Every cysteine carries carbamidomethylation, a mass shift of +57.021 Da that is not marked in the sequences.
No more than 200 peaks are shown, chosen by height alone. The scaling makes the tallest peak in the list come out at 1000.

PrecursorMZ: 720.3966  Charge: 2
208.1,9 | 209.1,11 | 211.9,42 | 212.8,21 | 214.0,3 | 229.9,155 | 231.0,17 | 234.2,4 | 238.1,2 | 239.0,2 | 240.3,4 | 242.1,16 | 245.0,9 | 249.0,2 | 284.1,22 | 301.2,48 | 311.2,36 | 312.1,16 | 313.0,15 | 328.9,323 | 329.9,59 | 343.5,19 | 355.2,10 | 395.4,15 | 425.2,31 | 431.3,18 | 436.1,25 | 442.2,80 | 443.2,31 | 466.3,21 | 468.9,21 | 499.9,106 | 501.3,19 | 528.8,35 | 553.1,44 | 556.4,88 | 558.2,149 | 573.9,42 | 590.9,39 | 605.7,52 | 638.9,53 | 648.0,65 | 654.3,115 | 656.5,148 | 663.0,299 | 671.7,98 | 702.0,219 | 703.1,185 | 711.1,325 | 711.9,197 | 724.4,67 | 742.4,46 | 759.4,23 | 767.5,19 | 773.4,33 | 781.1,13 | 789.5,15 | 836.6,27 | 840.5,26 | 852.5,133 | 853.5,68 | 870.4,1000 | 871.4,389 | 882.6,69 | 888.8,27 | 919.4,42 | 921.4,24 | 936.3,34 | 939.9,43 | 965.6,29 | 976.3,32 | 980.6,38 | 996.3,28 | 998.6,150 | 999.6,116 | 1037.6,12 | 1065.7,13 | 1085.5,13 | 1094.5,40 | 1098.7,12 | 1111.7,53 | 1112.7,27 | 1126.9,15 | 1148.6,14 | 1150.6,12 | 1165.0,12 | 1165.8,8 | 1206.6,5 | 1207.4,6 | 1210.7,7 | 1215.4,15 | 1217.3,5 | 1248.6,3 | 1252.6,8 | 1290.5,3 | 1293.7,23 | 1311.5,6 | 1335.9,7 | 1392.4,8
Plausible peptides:
1) DNVLKPSKGPQEK (confident)
Calculated monoisotopic mass: 1438.7780 Da
Precursor error: +0.5 ppm
Bond coverage: 8 of 12
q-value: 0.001
Organism: Mus musculus
Stretches of unproven order: S7-K8, G9-E12
Identified fragments: 211.9 (b2-H2O+); 229.9 (b2+); 301.2 (a3+); 311.2 (b3-H2O+); 328.9 (b3+); 425.2 (b4-NH3+); 442.2 (b4+); 443.2 (b4+ iso1); 499.9 (y9++); 553.1 (b5-NH3+); 556.4 (y10++); 558.2 (y5+); 654.3 (y12-H2O++ or y12-NH3++); 663.0 (y12++); 711.1 (precursor-H2O++); 773.4 (y7+); 852.5 (y8-H2O+); 870.4 (y8+); 871.4 (y8+ iso1); 882.6 (b8+); 921.4 (b9-H2O+); 980.6 (y9-H2O+); 998.6 (y9+); 999.6 (y9+ iso1); 1094.5 (y10-NH3+); 1111.7 (y10+); 1112.7 (y10+ iso1); 1293.7 (b12+)

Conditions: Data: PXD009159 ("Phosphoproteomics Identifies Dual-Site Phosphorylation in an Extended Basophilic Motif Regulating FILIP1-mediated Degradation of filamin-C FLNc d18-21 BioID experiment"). Sample organism: Mus musculus. Conditions of this sample: strain: C2; material: myotubes; treatment: electrical pulse stimulation 4 h; time: differentiation day 4; extract: streptavidin pull-down of biotinylated proteins; mixed conditions: BirA* control, BirA*-FLNc d18-21 with biotin, BirA*-FLNc d18-21 without biotin. Enzymatic digestion was performed using trypsin. The data come from LTQ Orbitrap Elite. The fragment scans are low resolution (about ±0.5 m/z).